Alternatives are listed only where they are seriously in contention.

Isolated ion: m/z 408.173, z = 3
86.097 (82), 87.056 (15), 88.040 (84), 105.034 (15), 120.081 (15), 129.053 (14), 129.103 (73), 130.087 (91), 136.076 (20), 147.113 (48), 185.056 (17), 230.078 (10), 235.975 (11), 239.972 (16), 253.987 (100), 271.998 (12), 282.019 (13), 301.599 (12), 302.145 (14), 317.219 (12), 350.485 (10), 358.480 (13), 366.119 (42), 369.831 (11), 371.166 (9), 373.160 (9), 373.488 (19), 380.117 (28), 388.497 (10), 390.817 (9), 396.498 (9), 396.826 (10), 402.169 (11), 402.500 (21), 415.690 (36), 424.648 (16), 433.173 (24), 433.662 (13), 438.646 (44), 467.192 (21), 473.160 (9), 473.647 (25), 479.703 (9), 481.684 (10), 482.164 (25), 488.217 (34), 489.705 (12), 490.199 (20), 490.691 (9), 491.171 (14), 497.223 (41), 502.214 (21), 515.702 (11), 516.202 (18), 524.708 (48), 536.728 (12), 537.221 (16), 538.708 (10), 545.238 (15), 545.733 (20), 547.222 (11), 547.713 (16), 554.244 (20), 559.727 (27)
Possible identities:
  DNYAQEFGIK plus a calcium ion in place of two protons (+37.947 Da), site not determined (90%)
Measured neutral mass: 1221.497 Da
Annotated peaks: y1-17 (130.087) | a1 (88.040) | Imm-L/I (86.097) | y1-18 (129.103) | y1 (147.113) | y8^2 (497.223) | y7^2 (415.690) | y8-18^2 (488.217) | precursor-17^3 (402.500) | Imm-Y (136.076) | y9^2 (554.244) | y9-17^2 (545.733) | y9-18^2 (545.238) | Imm-F (120.081) | Imm-N (87.056) | y3 (317.219) | y9^3 (369.831) | precursor-18^3 (402.169) | b2 (230.078) | y6-18^2 (371.166)

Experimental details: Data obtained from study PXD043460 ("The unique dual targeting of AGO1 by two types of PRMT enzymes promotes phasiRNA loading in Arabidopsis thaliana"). This sample is of Arabidopsis thaliana origin. Experimental condition: extract: in-gel trypsin digest. Digestion was done with trypsin. Instrument | Q Exactive.